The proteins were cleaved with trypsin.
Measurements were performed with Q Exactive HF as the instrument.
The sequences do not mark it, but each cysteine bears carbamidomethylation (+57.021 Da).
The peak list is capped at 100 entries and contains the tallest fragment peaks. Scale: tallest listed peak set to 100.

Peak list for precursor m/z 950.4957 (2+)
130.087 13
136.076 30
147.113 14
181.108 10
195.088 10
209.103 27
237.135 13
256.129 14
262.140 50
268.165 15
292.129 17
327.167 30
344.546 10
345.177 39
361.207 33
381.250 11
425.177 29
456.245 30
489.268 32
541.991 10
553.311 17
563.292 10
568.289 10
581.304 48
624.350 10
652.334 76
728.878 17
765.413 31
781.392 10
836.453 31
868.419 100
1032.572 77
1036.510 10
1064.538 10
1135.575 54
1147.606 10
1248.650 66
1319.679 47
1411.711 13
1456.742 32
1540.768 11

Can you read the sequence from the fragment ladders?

The precursor at m/z 950.4957 with charge 2+ has a neutral mass of 1898.977 Da.

y ladder, starting at 19.018 for water plus a proton, read from the C-terminus:
y1 147.113: +128.095 = K
y2 262.140: +115.027 = D
y3 361.207: +99.067 = V
y4 489.268: +128.061 = Q
y6 765.413: +276.145 = a mass that would fit L/I + Y
y7 836.453: +71.040 = A
y9 1032.572: +196.119 = a mass that would fit P + V
y10 1147.606: +115.034 = D
y12 1319.679: +172.073 = a mass that would fit A + T
y13 1456.742: +137.063 = H
From the last y ion up to MH+: 443.24 = an unread stretch

From the N-terminus, the b series, with one proton (1.007) as its origin:
b? 345.177: +344.170 = an unread stretch
b? 581.304: +236.127 = a mass that would fit H + V
b? 652.334: +71.030 = A
b? 868.419: +216.085 = a mass that would fit D + T, or E + S
b? 1064.538: +196.119 = a mass that would fit P + V
b? 1135.575: +71.037 = A
b? 1248.650: +113.075 = L/I
b? 1411.711: +163.061 = Y

Given the precursor mass, the b ion at 345.177 and the y ion at 1456.742 break bonds that are 99.07 apart: V
Given the precursor mass, the b ion at 652.334 and the y ion at 1147.606 break bonds that are 101.05 apart: T

So far the sequence reads [gap 344.170]VHATD[gap 196.119]ALYQVDK, with masses in place of the unread parts. Read L as L or I.

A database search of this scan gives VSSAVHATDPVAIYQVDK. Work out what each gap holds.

344.170 = VSSA (calculated 344.170)
196.119 = PV (calculated 196.121)
The peptide's calculated mass is 1898.974 Da.

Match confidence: 99%
Peak annotations:
868.419 → b(9)
1032.572 → y(9)
652.334 → b(7)
1248.650 → b(13)
1135.575 → b(12)
262.140 → y(2)
581.304 → b(6)
1319.679 → y(12)
345.177 → b(4)
361.207 → y(3)
1456.742 → y(13)
489.268 → y(4)
836.453 → y(7)
765.413 → y(6)
136.076 → Y immonium
327.167 → b(4)-H2O
425.177 → HATD internal
209.103 → HA internal
292.129 → YQ internal
553.311 → a(6)
728.878 → y(13)++
268.165 → PVA internal
256.129 → b(3)-H2O
147.113 → y(1)
130.087 → y(1)-NH3
237.135 → VH internal
1411.711 → b(14)
381.250 → PVAI internal
1064.538 → b(11)
563.292 → b(6)-H2O
181.108 → HA-CO internal
568.289 → b(12)++
1147.606 → y(10)
624.350 → a(7)